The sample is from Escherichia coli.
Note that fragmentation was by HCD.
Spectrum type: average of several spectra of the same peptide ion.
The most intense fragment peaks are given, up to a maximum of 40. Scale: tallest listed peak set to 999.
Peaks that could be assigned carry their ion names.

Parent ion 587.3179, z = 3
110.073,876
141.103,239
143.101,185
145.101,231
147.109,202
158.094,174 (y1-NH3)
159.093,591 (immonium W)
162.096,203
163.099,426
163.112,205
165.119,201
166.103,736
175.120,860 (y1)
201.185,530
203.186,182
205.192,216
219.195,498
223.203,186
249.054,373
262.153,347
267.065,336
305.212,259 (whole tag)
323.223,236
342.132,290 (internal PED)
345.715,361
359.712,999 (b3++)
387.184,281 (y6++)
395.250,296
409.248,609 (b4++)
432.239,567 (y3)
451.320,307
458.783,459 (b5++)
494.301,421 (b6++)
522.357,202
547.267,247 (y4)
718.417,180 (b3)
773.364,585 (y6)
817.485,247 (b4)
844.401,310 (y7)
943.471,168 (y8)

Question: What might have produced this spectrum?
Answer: (itraq8)-RQEVVAPEDAWR
Certainty: confident, 99%

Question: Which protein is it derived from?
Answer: Ribonuclease D (rnd, P09155), residues 190 to 201.

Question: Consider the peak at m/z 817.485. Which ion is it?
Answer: At m/z 817.485 the ion is b4, which denotes the first 4 residues (RQEV), charge 1+.